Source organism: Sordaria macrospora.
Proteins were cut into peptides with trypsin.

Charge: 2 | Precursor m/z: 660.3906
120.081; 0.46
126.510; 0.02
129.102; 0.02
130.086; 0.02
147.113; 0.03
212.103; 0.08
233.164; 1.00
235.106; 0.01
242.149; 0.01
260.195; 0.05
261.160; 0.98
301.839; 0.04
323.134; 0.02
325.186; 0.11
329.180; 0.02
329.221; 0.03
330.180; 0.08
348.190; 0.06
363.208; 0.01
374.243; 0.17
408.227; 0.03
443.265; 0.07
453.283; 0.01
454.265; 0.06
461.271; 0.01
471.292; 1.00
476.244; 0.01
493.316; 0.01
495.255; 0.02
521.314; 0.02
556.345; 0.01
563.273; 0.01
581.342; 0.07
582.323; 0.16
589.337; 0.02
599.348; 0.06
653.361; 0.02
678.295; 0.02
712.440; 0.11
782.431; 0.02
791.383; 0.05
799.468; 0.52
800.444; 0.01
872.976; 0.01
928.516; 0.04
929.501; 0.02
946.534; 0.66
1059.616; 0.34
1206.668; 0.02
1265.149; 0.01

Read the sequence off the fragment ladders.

The precursor m/z of 660.3906 at charge 2+ translates to a neutral mass of 1318.767 Da.

y ions: C-terminus first, starting mass water plus a proton (19.018):
y1 147.113: +128.095 = K
y2 260.195: +113.082 = L/I
y4 471.292: +211.097 = a gap, perhaps N + P
y5 599.348: +128.056 = Q
y6 712.440: +113.092 = L/I
y7 799.468: +87.028 = S
y9 1059.616: +260.148 = a gap, perhaps F + L/I
y10 1206.668: +147.052 = F
Taking the last y ion from MH+ leaves 113.11 = L/I

The b ladder begins at 1.007 (a proton) and is read from the N-terminus:
b2 261.160: +260.153 = a gap, perhaps F + L/I
b3 374.243: +113.083 = L/I
b4 521.314: +147.071 = F
b 946.534: +425.220 = a stretch of undetermined residues
What remains between the final b ion and the whole peptide (MH+, less water)? 355.23 = a stretch of undetermined residues

Joining the ladders at b 946.534 and y 471.292: 97.04 = P
Joining the ladders at b 946.534 and y 260.195: 114.05 = N

The spectrum is assigned to LFLFSLQPNLK, calculated mass 1318.765 Da. The ladders do not distinguish L from I.

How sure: 99%
What each peak is: 233.164 (a2); 471.292 (y4); 261.160 (b2); 946.534 (b8); 799.468 (y7); 120.081 (imm(F)); 1059.616 (y9); 374.243 (b3); 582.323 (y5-NH3); 712.440 (y6); 325.186 (int. PNL); 330.180 (int. LFS-H2O); 212.103 (int. PN); 348.190 (int. LFS); 454.265 (y4-NH3); 599.348 (y5); 260.195 (y2); 928.516 (b8-H2O); 147.113 (y1); 408.227 (int. FLF); 1206.668 (y10); 782.431 (y7-NH3); 130.086 (y1-NH3); 329.180 (int. SLQ); 129.102 (y1-H2O); 929.501 (b8-NH3); 521.314 (b4); 495.255 (int. FLFS); 493.316 (a4); 242.149 (int. LQ); 235.106 (int. FS); 453.283 (y4-H2O)